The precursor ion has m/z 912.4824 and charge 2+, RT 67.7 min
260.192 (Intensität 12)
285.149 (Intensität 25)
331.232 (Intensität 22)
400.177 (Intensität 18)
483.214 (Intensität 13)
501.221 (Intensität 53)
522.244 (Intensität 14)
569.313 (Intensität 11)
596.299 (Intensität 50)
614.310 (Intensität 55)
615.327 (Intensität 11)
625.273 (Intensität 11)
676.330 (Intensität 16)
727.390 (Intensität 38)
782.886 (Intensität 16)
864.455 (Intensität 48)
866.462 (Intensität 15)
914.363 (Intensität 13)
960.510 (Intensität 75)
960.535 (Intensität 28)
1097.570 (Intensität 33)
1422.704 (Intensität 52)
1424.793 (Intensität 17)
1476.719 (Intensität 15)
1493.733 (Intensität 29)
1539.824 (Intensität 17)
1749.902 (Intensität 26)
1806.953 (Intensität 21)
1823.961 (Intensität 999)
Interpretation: [Carbamidomethyl]-NLDTLLHPQFDAAALK
P(correct): 75%
Competing matches: none of these (confidence 25%)
Neutral mass: 1822.950 Da
Peak identities:
260.192 (Intensität 12) "y(2)+"
285.149 (Intensität 25) "b(2)+"
331.232 (Intensität 22) "y(3)+"
400.177 (Intensität 18) "b(3)+"
483.214 (Intensität 13) "b(4)-H2O+"
501.221 (Intensität 53) "b(4)+"
522.244 (Intensität 14) "?"
569.313 (Intensität 11) "?"
596.299 (Intensität 50) "b(5)-H2O+"
614.310 (Intensität 55) "b(5)+"
615.327 (Intensität 11) "?"
625.273 (Intensität 11) "?"
676.330 (Intensität 16) "b(11)++"
727.390 (Intensität 38) "b(6)+"
782.886 (Intensität 16) "b(14)++"
864.455 (Intensität 48) "b(7)+"
866.462 (Intensität 15) "?"
914.363 (Intensität 13) "?"
960.510 (Intensität 75) "y(9)+"
960.535 (Intensität 28) "?"
1097.570 (Intensität 33) "y(10)+"
1422.704 (Intensität 52) "b(12)+"
1424.793 (Intensität 17) "y(13)+"
1476.719 (Intensität 15) "b(13)-NH3+"
1493.733 (Intensität 29) "b(13)+"
1539.824 (Intensität 17) "y(14)+"
1749.902 (Intensität 26) "?"
1806.953 (Intensität 21) "?"
1823.961 (Intensität 999) "p+"

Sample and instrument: Digestion: trypsin.